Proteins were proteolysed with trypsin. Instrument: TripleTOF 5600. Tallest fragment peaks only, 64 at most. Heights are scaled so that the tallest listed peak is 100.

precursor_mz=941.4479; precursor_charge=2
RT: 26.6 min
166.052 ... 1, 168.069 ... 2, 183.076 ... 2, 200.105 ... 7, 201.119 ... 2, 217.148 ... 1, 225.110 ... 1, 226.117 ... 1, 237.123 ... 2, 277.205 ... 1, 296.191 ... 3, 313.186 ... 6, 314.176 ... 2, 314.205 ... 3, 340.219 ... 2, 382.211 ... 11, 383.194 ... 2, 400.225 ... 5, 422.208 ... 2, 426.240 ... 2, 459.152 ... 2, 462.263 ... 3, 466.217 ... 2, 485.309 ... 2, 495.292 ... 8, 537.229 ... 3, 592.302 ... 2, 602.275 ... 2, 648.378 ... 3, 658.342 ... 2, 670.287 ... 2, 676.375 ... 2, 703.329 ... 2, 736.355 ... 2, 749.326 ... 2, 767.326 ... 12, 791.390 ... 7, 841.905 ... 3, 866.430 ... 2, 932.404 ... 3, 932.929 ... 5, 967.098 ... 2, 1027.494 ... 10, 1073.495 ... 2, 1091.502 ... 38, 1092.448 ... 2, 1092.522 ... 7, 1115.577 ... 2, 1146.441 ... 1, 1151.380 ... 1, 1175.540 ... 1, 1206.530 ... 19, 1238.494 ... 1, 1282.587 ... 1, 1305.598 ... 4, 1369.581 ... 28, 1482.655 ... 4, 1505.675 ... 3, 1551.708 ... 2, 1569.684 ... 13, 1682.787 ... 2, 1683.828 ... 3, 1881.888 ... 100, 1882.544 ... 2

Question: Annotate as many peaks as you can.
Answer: y3 +QM[Oxidation]K (422.208), y4 +D (537.229), y6 +TE (767.326), y9 +PQV (1091.502), y10 +D (1206.530), y11 +Y (1369.581), y12 +I (1482.655), y13 +S (1569.684), y14 +I (1682.787), y14++ (841.905), b2 +AQ (200.105), b3 +I (313.186), b4 +S (400.225), b6 +IY (676.375), b7 +D (791.390), b10 +PQV (1115.577), y5-CH4SO (602.275), y6-CH4SO (703.329), y6-H2O (749.326), y9-H2O (1073.495), y11-CH4SO (1305.598), y13-H2O (1551.708), b2-NH3 (183.076), b4-H2O (382.211), b4-NH3 (383.194), b5-H2O (495.292), prec-NH3++ (932.929), prec (1881.888), int. PQ (226.117), int. ISI (314.205)

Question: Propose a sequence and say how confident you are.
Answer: AQISIYDPQVTEDQM[Oxidation]K (confident, 99%)

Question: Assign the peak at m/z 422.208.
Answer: m/z 422.208 is assigned as y3, that is, the last 3 residues (QMK), charge 1+.